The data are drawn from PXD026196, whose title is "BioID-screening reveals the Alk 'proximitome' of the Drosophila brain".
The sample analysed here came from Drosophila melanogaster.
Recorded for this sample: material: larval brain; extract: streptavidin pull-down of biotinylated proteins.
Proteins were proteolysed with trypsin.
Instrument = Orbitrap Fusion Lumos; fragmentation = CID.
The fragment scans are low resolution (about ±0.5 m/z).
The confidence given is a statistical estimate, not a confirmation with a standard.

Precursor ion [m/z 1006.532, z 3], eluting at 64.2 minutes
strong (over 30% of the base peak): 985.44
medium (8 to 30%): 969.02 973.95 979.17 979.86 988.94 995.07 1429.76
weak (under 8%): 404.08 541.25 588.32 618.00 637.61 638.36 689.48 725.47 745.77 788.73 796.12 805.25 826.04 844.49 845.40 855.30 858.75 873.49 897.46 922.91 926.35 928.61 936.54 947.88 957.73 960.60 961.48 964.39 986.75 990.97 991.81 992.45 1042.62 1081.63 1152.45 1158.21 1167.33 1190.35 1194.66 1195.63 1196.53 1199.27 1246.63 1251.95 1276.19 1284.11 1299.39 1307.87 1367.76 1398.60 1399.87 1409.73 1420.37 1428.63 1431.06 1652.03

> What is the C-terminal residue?
That is lysine (K).

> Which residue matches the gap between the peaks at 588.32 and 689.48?
The match is threonine (T): gap 101.16, residue mass 101.05.

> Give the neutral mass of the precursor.
3016.574 Da, the result of (m/z minus 1.00728) times 3.

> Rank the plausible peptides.
[+304.2071]-VYASNNQLGGTQIM[+15.9949]FNNGVTHK[+304.2071] - almost certain, 99%

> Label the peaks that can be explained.
  588.32 y2
  638.36 b3
  689.48 y3
  725.47 b4
  826.04 b13 2+
  936.54 b6-NH3
  969.02 y15 2+
  1081.63 b7
  1194.66 b8
  1195.63 b8 isotope
  1284.11 b21 2+
  1307.87 y21 2+
  1367.76 y9
  1409.73 b11

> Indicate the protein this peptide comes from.
Acetyl-CoA carboxylase, isoform A (Acc, A1Z784), residues 1993 to 2014.

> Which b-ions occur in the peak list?
b3, b4, b7, b8, b11, b13 and b21.